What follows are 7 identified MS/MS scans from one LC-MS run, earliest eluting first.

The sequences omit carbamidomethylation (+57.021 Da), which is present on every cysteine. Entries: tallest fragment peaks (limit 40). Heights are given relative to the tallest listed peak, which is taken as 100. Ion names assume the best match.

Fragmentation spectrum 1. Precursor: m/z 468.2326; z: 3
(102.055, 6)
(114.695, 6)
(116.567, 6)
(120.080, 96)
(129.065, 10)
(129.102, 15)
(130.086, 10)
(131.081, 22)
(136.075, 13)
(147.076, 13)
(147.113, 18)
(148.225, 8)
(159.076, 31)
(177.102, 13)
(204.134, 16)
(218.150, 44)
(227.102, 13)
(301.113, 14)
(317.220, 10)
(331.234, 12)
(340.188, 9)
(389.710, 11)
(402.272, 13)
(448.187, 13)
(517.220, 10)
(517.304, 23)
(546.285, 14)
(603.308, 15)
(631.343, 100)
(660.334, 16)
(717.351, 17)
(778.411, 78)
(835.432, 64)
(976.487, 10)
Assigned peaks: 147.113 (y1); 717.351 (y9); 660.334 (y8); 204.134 (y2); 129.102 (y1-H2O); 603.308 (y7); 546.285 (y6); 147.076 (a2); 130.086 (y1-NH3); 317.220 (y3); 102.055 (E immonium)
Peptide: SSPELATGGGGGDIGK [probable]
Chemical formula: C57H95N17O24
Probably co-isolated: TGFNDAIAK (2+, m/z 468.74): 159.076 (b2); 218.150 (y2); 331.234 (y3); 402.272 (y4); 631.343 (y6); 778.411 (y7); 835.432 (y8)

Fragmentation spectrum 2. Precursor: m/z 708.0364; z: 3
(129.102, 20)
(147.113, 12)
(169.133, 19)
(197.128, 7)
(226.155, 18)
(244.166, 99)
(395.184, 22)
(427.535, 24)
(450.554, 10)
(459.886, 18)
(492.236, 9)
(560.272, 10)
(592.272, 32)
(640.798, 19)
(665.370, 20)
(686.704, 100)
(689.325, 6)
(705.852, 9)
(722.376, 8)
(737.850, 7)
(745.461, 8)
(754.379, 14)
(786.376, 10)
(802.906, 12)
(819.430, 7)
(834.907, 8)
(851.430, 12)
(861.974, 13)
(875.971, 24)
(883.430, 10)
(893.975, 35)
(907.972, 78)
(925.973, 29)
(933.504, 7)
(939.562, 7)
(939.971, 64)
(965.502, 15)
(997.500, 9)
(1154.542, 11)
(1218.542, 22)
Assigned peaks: 686.704 (precursor-CH4SO+++); 244.166 (y2); 939.971 (b17++); 592.272 (b10++); 129.102 (y1-H2O); 640.798 (b11++); 226.155 (y2-H2O); 965.502 (y18-CH4SO++); 147.113 (y1); 883.430 (b16++); 786.376 (b14++); 997.500 (y18++); 834.907 (b15++); 745.461 (y7); 939.562 (y9); 737.850 (b13++); 689.325 (b12++)
Peptide: KGM[Oxidation]M[Oxidation]SGQFQRPPPPPPLPK [confident]
Chemical formula: C95H152N26O25S2

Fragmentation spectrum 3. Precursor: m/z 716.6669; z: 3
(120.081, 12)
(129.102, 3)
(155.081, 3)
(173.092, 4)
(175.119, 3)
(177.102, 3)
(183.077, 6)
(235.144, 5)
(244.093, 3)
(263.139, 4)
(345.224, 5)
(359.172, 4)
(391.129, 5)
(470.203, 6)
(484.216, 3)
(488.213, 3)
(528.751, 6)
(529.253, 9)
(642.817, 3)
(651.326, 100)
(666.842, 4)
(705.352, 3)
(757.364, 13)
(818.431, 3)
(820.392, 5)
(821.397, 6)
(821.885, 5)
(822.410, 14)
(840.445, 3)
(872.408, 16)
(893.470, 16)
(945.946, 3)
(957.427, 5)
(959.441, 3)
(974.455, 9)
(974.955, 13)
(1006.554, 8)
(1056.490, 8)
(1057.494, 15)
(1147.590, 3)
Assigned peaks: 651.326 (y12++); 872.408 (y16++); 974.955 (y18++ isotope); 757.364 (y14++); 120.081 (F immonium); 974.455 (y18++); 183.077 (b2-H2O); 821.885 (y15++); 345.224 (y3); 173.092 (a2); 488.213 (b5-H2O); 175.119 (y1); 705.352 (y7); 945.946 (y17++); 818.431 (y8); 642.817 (y12-NH3++); 484.216 (DPRD internal)
Peptide: EAGFTEPDPRDDLSGTDVAR [confident]
Chemical formula: C89H138N26O36

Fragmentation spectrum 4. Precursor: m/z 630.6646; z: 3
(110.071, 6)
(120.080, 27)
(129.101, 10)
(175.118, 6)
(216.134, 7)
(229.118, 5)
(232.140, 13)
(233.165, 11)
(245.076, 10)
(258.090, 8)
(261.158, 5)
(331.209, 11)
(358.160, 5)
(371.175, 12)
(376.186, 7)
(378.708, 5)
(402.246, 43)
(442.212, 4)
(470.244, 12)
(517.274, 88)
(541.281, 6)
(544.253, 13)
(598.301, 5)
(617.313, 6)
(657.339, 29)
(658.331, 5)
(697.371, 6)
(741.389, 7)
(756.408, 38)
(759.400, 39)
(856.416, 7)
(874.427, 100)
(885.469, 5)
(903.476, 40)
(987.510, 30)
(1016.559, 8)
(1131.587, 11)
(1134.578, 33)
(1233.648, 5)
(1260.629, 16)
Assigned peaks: 874.427 (y8); 517.274 (y5); 402.246 (y4); 903.476 (b8); 759.400 (y7); 756.408 (b7); 1134.578 (y10); 987.510 (y9); 657.339 (b6); 120.080 (F immonium); 1260.629 (b11); 544.253 (b5); 232.140 (y2); 371.175 (PCI internal); 470.244 (PCIV internal); 331.209 (y3); 1131.587 (b10); 233.165 (FI-CO internal); 245.076 (DE internal); 1016.559 (b9); 258.090 (PC internal); 216.134 (b2); 741.389 (y7-H2O); 856.416 (y8-H2O); 376.186 (FID internal); 175.118 (y1); 617.313 (PCIVF internal); 378.708 (b7++); 1233.648 (y11); 229.118 (ID internal); 358.160 (IDE internal); 885.469 (b8-H2O); 261.158 (FI internal); 442.212 (APCI internal)
Peptide: SKAPCIVFIDEIDAVGR [confident]
Chemical formula: C83H136N22O26S

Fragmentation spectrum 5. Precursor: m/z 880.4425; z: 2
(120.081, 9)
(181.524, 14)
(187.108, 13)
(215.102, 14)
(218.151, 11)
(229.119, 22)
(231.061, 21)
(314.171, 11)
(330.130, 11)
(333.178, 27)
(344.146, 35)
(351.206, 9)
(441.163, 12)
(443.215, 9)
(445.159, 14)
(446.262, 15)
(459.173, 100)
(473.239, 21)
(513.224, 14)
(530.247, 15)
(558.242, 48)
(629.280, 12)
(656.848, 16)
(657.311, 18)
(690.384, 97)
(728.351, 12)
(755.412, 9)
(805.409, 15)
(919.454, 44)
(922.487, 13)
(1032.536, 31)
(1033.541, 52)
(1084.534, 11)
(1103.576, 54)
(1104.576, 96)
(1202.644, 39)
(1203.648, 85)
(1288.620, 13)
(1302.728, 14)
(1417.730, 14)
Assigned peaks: 459.173 (b4); 690.384 (y6); 1103.576 (y10); 558.242 (b5); 919.454 (y8); 1202.644 (y11); 344.146 (b3); 1032.536 (y9); 333.178 (y3); 229.119 (DI internal); 473.239 (DPFI internal); 231.061 (b2); 657.311 (b6); 530.247 (a5); 446.262 (y4); 805.409 (y7); 215.102 (DV internal); 187.108 (DV-CO internal); 441.163 (b4-H2O); 728.351 (b7); 218.151 (y2); 314.171 (DVV internal); 443.215 (DIDV internal); 120.081 (F immonium)
Peptide: DDIDVVAINDPFIDAK [confident]
Chemical formula: C78H122N18O28

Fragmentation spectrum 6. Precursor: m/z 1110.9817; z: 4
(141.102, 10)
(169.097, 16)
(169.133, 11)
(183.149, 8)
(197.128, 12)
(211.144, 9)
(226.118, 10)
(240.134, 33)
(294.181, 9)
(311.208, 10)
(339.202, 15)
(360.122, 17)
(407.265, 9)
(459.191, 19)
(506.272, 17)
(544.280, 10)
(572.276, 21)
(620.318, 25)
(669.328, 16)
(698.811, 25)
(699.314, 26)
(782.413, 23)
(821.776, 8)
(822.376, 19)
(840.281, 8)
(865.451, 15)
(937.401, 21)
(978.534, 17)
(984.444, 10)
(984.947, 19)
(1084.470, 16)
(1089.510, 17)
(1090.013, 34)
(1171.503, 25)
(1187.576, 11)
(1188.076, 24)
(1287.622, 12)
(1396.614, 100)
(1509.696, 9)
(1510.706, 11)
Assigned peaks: 1396.614 (y12); 1090.013 (y19++ isotope); 240.134 (PAA internal); 699.314 (y12++ isotope); 698.811 (y12++); 1171.503 (y10); 620.318 (y5); 1188.076 (y21++ isotope); 572.276 (PDM[Oxidation]VL internal); 937.401 (y8); 822.376 (y7); 984.947 (y17++ isotope); 459.191 (PDM[Oxidation]V internal); 1089.510 (y19++); 360.122 (PDM[Oxidation] internal); 506.272 (y4); 169.097 (PA internal); 1084.470 (y9); 669.328 (PLPDM[Oxidation]V internal); 339.202 (LPQ internal); 197.128 (VP internal); 169.133 (VP-CO internal); 1187.576 (y21++); 1510.706 (y13 isotope); 141.102 (PA-CO internal); 984.444 (y17++); 226.118 (PQ internal); 407.265 (PVPL internal); 294.181 (PVP internal); 211.144 (PL internal); 1509.696 (y13); 183.149 (PL-CO internal); 840.281 (b7)
Peptide: NGENDYM[Oxidation]EEDEENGSPAAVPVPLPDM[Oxidation]VLPQSFDSDNPAYR [probable]
Chemical formula: C188H278N48O73S2

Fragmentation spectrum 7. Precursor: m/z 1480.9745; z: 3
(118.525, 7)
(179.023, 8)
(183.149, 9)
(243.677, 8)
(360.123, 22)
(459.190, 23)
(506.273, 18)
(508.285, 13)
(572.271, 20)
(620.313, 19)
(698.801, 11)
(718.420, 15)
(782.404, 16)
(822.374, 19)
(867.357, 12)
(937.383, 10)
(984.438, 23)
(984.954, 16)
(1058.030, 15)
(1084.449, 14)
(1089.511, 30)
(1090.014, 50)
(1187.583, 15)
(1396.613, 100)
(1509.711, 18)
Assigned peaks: 1396.613 (y12); 1090.014 (y19++ isotope); 1089.511 (y19++); 459.190 (PDM[Oxidation]V internal); 984.438 (y17++); 360.123 (PDM[Oxidation] internal); 572.271 (PDM[Oxidation]VL internal); 620.313 (y5); 822.374 (y7); 506.273 (y4); 1509.711 (y13); 1187.583 (y21++); 1084.449 (y9); 698.801 (y12++); 937.383 (y8)
Peptide: NGENDYM[Oxidation]EEDEENGSPAAVPVPLPDM[Oxidation]VLPQSFDSDNPAYR [probable]
Chemical formula: C188H278N48O73S2

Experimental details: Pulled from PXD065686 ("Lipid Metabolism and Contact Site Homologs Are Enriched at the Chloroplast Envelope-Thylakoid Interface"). The sample derives from Lathyrus oleraceus. Recorded for this sample: material: chloroplast membrane fraction; extract: sucrose gradient membrane fraction, in-gel tryptic digest. Cleaved with trypsin. Acquired on Orbitrap Eclipse.